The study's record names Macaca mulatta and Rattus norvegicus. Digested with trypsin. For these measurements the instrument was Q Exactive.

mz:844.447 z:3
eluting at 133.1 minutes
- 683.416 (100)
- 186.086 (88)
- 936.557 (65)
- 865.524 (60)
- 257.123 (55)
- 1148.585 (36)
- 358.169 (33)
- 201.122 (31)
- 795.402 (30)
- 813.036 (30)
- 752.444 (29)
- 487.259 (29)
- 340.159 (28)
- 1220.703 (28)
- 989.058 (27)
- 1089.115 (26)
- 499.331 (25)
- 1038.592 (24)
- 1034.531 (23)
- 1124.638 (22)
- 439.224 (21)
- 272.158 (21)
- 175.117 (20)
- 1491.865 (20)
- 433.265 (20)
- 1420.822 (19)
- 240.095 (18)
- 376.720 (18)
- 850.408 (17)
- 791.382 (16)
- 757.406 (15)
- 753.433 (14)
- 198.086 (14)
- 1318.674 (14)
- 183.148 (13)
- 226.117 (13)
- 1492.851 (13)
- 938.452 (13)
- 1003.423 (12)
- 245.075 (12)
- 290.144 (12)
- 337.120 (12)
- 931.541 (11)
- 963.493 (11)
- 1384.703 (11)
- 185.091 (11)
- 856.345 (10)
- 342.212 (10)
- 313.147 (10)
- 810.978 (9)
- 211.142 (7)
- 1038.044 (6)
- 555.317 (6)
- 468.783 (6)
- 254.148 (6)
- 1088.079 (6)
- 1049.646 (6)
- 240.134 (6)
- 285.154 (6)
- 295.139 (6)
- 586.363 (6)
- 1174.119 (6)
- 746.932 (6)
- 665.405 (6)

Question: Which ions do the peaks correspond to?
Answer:
y4 499.331
y5 586.363
y6 683.416
y6²⁺ 342.212
y7 850.408
y8 963.493
y9 1034.531
y12 1318.674
y19²⁺ 1038.044
b2 186.086
b3 257.123
b4 358.169
b14 1384.703
y6-H2O 665.405
y7-H3PO4 752.444
y7-H3PO4²⁺ 376.720
y8-H3PO4 865.524
y8-H3PO4²⁺ 433.265
y9-H3PO4 936.557
y9-H3PO4²⁺ 468.783
y10-H3PO4 1049.646
y12-H3PO4 1220.703
y14-H3PO4 1420.822
y15-H3PO4 1491.865
y18-H3PO4²⁺ 931.541
y19-H3PO4²⁺ 989.058
y20-H3PO4²⁺ 1038.592
y21-H3PO4²⁺ 1089.115
y22-H3PO4²⁺ 1124.638
b3-NH3 240.095
b4-H2O 340.159
b5-H2O 439.224
int(PS) 185.091
int(TV) 201.122
int(DE) 245.075
int(ATV-H2O) 254.148
int(ATV) 272.158
int(IGN) 285.154

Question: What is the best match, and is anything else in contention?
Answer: NAATVDELKASIGNIALS(+79.97)PSPVRK
Assignment confidence: firm

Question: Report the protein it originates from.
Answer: SH3-containing GRB2-like protein 3-interacting protein 1 (Sgip1, P0DJJ3, Rattus norvegicus), residues 132 to 155; it is shared, with other genes numbering 1.

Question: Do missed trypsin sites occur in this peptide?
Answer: The peptide has 2, after K9 and R23.

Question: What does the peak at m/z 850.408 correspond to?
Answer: m/z 850.408 is labelled y7, which refers to the last 7 residues (SPSPVRK), charge 1+.

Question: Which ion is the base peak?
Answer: Peak m/z 683.416 -> y6: the last 6 residues (PSPVRK), charge 1+.